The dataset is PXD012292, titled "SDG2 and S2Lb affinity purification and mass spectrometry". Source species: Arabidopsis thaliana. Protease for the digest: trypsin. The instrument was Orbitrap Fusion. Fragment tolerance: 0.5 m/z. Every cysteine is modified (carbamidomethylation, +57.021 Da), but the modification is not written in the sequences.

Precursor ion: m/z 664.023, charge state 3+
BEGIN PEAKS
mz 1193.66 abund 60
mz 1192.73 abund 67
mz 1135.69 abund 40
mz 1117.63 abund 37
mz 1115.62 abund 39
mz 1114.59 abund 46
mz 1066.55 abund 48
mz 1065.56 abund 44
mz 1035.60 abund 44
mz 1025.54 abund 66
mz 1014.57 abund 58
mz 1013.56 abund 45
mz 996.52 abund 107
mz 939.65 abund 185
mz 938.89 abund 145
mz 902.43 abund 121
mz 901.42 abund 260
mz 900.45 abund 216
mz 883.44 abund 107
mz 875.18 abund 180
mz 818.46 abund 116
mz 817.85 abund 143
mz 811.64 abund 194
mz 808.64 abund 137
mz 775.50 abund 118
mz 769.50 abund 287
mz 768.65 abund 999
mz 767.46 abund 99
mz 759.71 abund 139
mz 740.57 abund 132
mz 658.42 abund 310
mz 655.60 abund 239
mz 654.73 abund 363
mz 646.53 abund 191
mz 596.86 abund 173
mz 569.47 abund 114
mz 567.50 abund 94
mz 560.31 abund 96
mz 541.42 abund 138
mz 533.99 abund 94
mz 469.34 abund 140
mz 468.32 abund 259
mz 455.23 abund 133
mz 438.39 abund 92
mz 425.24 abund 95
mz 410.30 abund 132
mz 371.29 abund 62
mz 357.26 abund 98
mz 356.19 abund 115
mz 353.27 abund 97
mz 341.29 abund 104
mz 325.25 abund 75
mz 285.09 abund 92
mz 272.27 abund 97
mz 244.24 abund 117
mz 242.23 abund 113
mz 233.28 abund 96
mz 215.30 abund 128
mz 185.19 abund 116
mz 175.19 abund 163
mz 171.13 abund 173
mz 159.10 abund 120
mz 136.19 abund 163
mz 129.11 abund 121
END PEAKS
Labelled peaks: 175.19 [y1 +R], 767.46 [y6], 1135.69 [y10], 1192.73 [y11 +G], 596.86 [y11++], 768.65 [y15++], 817.85 [y16++ +V], 875.18 [y17++ +N], 938.89 [y19++ +GA], 171.13 [b2 +LG], 242.23 [b3 +A], 356.19 [b4 +N], 455.23 [b5 +V], 1117.63 [y10-H2O], 1035.60 [b12-H2O], 658.42 [precursor-H2O+++], 136.19 [imm. Y], 1193.66 [y11 13C]
Proposed sequence: LGANVGSAQGPTGLGKYLMR (confidence 0.99)
Explained intensity: 35% | Bonds covered: 9 of 19 | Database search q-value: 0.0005 | Protein match: Photosystem II CP43 reaction center protein (psbC, P56778) | Protein positions: 324-343 | Precursor neutral mass: 1989.047 Da | Order not shown by the fragments: G6-Q9, P11-L14, G15-M19